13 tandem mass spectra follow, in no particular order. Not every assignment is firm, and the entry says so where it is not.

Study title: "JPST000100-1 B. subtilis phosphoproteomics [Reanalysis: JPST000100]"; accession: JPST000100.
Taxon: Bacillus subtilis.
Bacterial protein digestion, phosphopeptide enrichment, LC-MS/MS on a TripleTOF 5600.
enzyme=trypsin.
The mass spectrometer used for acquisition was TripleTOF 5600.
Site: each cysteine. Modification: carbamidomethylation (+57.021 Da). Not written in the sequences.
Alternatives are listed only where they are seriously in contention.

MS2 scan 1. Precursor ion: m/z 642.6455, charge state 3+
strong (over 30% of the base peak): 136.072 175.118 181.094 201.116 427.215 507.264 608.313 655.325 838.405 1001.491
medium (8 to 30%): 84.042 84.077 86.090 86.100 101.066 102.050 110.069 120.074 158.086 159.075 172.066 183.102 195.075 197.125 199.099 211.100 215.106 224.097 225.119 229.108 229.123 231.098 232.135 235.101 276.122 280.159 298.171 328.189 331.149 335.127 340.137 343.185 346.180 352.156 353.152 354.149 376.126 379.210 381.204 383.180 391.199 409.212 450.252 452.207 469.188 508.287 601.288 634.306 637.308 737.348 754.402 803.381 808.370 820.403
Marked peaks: 608.313 is y6 | 838.405 is y8 | 507.264 is y5 | 655.325 is internal PTVEVE | 427.215 is internal PTVE | 175.118 is y1 | 737.348 is y7 | 820.403 is y8-H2O | 379.210 is y3 | 352.156 is b4-H2O | 808.370 is b8-H2O | 450.252 is y4 | 452.207 is b5-NH3 | 353.152 is b4-NH3
Call: GNPTVEVEVYTETGAFGR
Reliability: 90%
Alternatives: n/a
Intensity explained: 32%
Organism: Bacillus subtilis

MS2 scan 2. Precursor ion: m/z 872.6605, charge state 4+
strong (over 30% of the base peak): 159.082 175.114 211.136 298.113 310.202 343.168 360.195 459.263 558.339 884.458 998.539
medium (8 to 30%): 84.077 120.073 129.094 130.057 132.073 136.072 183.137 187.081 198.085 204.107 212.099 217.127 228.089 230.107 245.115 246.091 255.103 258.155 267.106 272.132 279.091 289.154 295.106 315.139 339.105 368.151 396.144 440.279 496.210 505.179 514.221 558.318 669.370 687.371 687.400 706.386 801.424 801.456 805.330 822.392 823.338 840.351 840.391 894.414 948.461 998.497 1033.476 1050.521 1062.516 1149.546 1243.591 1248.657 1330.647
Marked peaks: 360.195 is y3 | 459.263 is y4 | 558.339 is y5 | 884.458 is y8-CH4SO | 343.168 is y3-NH3 | 801.424 is y7 | 1149.546 is b10 | 272.132 is y2-NH3 | 840.351 is b7 | 687.371 is y6 | 823.338 is b7-NH3 | 998.497 is y9-CH4SO | 1033.476 is b9-NH3 | 669.370 is y6-H2O | 1062.516 is y9 | 948.461 is y8
Call: GKYDDNFPLVVWQTGSGTQSNMNM[Oxidation]NEVVANR
Reliability: 90%
Alternatives: n/a
Intensity explained: 35%
Organism: Bacillus subtilis

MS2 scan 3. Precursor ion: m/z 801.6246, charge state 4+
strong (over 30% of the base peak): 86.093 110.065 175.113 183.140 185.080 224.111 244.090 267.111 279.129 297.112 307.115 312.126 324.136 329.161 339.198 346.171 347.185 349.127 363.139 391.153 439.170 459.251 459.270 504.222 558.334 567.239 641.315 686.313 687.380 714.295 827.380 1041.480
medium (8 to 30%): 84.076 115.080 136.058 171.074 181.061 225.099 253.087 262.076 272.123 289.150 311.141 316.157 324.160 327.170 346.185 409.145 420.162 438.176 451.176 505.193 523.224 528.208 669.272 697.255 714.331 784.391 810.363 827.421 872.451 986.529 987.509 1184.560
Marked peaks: 439.170 is b3 | 714.295 is b5 | 567.239 is b4 | 558.334 is y5 | 459.270 is y4 | 827.380 is b6 | 687.380 is y6 | 1041.480 is b8 | 329.161 is y3-NH3 | 872.451 is y8 | 810.363 is b6-NH3 | 346.185 is y3 | 784.391 is y7-NH3
Call: WHDQFIVDPIQGGAGTSM[Oxidation]NM[Oxidation]NANEVIGNR
Reliability: 90%
Alternatives: n/a
Intensity explained: 29%
Organism: Bacillus subtilis

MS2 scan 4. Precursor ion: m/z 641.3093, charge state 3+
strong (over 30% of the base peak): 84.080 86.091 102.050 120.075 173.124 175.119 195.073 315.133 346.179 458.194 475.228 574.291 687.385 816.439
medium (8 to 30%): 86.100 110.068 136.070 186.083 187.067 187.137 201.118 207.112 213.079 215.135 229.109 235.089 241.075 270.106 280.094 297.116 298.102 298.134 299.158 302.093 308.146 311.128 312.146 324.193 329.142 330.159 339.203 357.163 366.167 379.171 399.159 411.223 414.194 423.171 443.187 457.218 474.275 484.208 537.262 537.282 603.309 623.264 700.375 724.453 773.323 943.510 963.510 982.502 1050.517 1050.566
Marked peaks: 574.291 is y5 | 346.179 is y3 | 475.228 is y4 | 687.385 is y6 | 175.119 is y1 | 458.194 is y4-NH3 | 229.109 is y4-H2O²⁺ | 773.323 is b7 | 457.218 is y4-H2O | 1050.517 is y9 | 414.194 is internal GQEV
Call: SLEEGQEVSFEIVEGNR
Reliability: 90%
Alternatives: n/a
Intensity explained: 26%
Organism: Bacillus subtilis

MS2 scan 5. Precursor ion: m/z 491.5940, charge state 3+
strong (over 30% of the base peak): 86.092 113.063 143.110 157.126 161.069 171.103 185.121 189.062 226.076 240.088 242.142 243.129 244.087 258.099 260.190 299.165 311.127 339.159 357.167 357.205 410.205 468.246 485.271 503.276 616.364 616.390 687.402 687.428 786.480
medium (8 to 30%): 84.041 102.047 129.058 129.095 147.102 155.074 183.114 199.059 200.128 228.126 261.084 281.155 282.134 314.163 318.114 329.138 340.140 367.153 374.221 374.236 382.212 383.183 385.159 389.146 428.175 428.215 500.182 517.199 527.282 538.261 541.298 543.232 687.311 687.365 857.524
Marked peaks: 687.402 is y6 | 503.276 is y4 | 485.271 is y4-H2O | 616.364 is y5 | 786.480 is y7 | 857.524 is y8 | 374.236 is y3 | 318.114 is b3 | 428.215 is internal EQAV | 389.146 is internal MEQ | 687.311 is b7 | 517.199 is b5 | 500.182 is b5-NH3
Call: GMEQAVAVAIENLK
Reliability: 99%
Alternatives: n/a
Intensity explained: 23%

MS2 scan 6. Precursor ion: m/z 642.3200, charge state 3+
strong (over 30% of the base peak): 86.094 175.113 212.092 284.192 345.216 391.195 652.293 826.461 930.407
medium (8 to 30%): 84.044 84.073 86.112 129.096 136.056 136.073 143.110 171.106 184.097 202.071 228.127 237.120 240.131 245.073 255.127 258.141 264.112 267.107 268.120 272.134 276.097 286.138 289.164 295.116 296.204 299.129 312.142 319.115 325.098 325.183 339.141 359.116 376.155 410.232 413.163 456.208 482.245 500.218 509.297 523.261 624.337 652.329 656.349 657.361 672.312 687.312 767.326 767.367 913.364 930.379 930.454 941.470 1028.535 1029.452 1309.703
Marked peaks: 86.094 is Imm-L/I | 930.407 is y7 | 284.192 is b3 | 652.293 is y5 | 136.073 is Imm-Y | 767.326 is y6 | 523.261 is y4 | 258.141 is internal LSG | 240.131 is internal LSG-H2O | 84.044 is Imm-E-H2O | 359.116 is internal DEN | 1029.452 is y8 | 913.364 is y7-NH3
Call: GIILSGGPNSVYDENSFR
Reliability: 90%
Alternatives: n/a
Intensity explained: 27%
Organism: Bacillus subtilis

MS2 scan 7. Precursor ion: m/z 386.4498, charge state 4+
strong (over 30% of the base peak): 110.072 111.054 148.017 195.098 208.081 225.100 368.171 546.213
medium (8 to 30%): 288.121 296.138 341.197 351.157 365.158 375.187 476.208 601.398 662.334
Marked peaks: 110.072 is Imm-H | 225.100 is b2 | 375.187 is y7²⁺ | 296.138 is b3 | 341.197 is y3
Call: SHANIGTIGHVDHGK
Reliability: 90%
Alternatives: n/a
Intensity explained: 37%
Organism: Bacillus subtilis

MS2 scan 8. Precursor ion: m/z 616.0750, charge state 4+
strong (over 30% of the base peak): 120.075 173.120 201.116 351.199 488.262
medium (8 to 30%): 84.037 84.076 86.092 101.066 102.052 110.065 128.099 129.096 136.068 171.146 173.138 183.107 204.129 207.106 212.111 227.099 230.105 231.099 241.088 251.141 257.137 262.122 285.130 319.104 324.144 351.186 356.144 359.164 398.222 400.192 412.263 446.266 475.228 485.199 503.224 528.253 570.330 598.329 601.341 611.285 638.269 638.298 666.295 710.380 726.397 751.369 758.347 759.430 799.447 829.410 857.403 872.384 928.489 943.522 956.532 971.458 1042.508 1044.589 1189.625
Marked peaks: 488.262 is y4 | 201.116 is y5³⁺ | 351.199 is y3 | 204.129 is y2 | 601.341 is y5 | 751.369 is b14-NH3²⁺ | 943.522 is y8 | 1044.589 is y9
Call: TVVVGRGEQTENFTTQIIHFGK
Reliability: 60%
Alternatives: n/a

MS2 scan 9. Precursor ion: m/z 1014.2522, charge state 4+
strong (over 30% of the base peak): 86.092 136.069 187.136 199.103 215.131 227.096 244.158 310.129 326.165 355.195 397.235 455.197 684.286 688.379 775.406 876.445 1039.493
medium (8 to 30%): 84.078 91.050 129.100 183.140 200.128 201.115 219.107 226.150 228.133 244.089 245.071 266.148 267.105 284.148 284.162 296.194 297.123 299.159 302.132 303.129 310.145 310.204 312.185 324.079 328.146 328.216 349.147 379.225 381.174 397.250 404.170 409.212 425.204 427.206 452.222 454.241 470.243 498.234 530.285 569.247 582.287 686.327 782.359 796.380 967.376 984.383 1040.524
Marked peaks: 876.445 is y9 | 355.195 is y3-NH3 | 1039.493 is y10 | 775.406 is y8 | 530.285 is y5 | 397.250 is b4-H2O
Call: TILSLPLDENDEGNPETAVTAENLAYMIYTSGTTGQPK
Reliability: 60%
Alternatives: n/a

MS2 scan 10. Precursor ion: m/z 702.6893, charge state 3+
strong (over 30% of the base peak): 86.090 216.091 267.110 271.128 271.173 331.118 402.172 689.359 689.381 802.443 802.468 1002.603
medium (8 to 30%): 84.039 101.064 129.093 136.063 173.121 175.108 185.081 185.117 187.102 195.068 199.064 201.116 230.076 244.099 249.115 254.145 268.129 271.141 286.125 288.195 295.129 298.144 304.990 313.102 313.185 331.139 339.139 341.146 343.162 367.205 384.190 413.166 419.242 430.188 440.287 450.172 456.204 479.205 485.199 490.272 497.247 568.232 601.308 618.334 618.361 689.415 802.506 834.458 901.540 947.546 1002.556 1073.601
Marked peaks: 331.118 is b3 | 689.381 is y6 | 802.468 is y7 | 271.173 is y2-NH3 | 331.139 is internal QAM | 230.076 is internal GDG | 419.242 is y3 | 490.272 is y4 | 618.334 is y5 | 901.540 is y8 | 1002.556 is y9 | 413.166 is b4-NH3 | 601.308 is y5-NH3 | 271.141 is internal AQA | 313.185 is internal LAQ | 1073.601 is y10 | 430.188 is b4
Call: TNDVAGDGTTTATVLAQAMIR
Reliability: 90%
Alternatives: n/a
Intensity explained: 34%
Organism: Bacillus subtilis

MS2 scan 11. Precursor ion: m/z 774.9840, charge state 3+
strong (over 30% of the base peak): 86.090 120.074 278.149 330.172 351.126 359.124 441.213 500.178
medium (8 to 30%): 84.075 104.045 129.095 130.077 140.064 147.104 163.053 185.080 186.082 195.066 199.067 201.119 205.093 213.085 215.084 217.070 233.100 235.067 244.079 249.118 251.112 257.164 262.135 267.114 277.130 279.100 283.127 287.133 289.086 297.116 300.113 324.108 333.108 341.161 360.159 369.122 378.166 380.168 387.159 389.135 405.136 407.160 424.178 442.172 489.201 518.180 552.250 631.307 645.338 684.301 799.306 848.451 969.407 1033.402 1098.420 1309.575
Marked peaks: 278.149 is y2 | 441.213 is y3 | 387.159 is b4-H2O | 684.301 is y5 | 1033.402 is y8 | 552.250 is y4-H2O | 300.113 is b3-H2O | 213.085 is b2-H2O
Call: ETSSMFVTMFESM[Oxidation]DNEYMK
Reliability: 55%
Alternatives: n/a

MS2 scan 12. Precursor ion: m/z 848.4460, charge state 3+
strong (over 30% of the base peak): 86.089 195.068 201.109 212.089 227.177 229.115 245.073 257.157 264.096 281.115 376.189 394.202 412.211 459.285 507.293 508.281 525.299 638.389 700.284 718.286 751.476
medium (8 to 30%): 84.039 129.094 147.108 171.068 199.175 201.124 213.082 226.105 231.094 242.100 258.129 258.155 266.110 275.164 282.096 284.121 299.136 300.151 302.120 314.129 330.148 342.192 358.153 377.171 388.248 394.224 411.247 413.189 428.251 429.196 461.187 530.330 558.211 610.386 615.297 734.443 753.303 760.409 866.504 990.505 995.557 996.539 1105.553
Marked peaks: 525.299 is b5 | 638.389 is b6 | 394.202 is b4-H2O | 412.211 is b4 | 508.281 is b5-NH3 | 751.476 is b7 | 257.157 is y5-NH3²⁺ | 459.285 is y4 | 507.293 is b5-H2O | 388.248 is y3 | 760.409 is y7 | 995.557 is b9 | 1105.553 is y10 | 866.504 is b8 | 990.505 is y9 | 461.187 is internal TETE | 530.330 is y5 | 299.136 is b3 | 429.196 is internal LDEA | 734.443 is b7-NH3
Call: NPSILILDEATSALDTETEAAIQK
Reliability: 99%
Alternatives: n/a
Intensity explained: 38%
Organism: Bacillus subtilis

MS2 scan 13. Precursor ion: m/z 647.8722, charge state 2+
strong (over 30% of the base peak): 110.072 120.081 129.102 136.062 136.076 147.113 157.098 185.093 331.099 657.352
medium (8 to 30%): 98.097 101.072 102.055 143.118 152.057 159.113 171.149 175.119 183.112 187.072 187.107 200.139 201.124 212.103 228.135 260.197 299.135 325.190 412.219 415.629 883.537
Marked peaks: 129.102 is y1-H2O | 657.352 is y6 | 157.098 is a2 | 185.093 is b2 | 147.113 is y1 | 883.537 is y8 | 325.190 is internal PNI | 412.219 is b4 | 299.135 is b3 | 260.197 is y2
Call: SPNILLPDANLK
Reliability: 99%
Alternatives: n/a
Intensity explained: 32%
Organism: Bacillus subtilis